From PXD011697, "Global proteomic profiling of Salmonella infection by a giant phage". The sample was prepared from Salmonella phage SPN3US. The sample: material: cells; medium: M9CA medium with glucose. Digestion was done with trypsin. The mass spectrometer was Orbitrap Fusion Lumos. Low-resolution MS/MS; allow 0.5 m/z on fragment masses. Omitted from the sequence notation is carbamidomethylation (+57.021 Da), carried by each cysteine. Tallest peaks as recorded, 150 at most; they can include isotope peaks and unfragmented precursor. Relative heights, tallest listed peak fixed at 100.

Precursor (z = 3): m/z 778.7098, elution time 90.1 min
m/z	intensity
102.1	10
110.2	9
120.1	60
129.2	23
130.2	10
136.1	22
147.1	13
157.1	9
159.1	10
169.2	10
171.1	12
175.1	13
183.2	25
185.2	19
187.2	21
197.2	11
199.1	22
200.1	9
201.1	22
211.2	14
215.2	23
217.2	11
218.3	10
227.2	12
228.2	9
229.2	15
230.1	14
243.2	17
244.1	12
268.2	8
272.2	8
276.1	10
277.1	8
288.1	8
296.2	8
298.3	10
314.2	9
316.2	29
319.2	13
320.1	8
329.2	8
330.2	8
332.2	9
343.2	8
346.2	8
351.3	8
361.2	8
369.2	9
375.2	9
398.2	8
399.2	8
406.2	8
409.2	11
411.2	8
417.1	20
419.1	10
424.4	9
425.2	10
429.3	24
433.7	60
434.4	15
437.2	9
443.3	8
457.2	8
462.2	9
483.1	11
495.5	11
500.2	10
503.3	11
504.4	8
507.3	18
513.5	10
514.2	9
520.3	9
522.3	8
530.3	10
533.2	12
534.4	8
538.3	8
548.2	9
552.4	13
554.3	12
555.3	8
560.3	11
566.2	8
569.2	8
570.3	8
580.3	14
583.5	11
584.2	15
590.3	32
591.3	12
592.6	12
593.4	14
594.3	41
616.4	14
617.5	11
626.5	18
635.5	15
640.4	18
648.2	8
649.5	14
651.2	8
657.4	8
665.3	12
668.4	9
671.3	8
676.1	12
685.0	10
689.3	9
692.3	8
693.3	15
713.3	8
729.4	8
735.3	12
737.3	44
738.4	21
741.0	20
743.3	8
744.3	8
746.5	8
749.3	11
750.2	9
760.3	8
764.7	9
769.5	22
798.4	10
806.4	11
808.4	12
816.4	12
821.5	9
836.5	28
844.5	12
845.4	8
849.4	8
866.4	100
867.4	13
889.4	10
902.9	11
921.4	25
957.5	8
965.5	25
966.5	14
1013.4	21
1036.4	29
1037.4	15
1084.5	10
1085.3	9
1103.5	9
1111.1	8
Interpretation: LPTW[+31.9898]YIDLSEAFPTNHQNR
Posterior probability: 85%
Alternative assignments: nothing close
Modified residues: dioxidation on W4
Chemical formula: C105H152N28O33
Calculated monoisotopic mass: 2333.1077 Da
Error: -0.0 ppm
Explained intensity: 20%
Cleavages seen: 11 of 18
From protein: YomR (SPN3US_0168, G5DER1)
Annotation:
866.4: y7
433.7: y7(2+)
120.1: imm F
921.4: b7
1013.4: y8
417.1: y3
693.3: b5
175.1: y1
867.4: y7 iso1
554.3: y4
902.9: y15(2+)
806.4: b6
530.3: b4
1084.5: y9
157.1: y1-18
821.5: y14(2+)
1085.3: y9 iso1
849.4: y7-17
1111.1: y18(2+)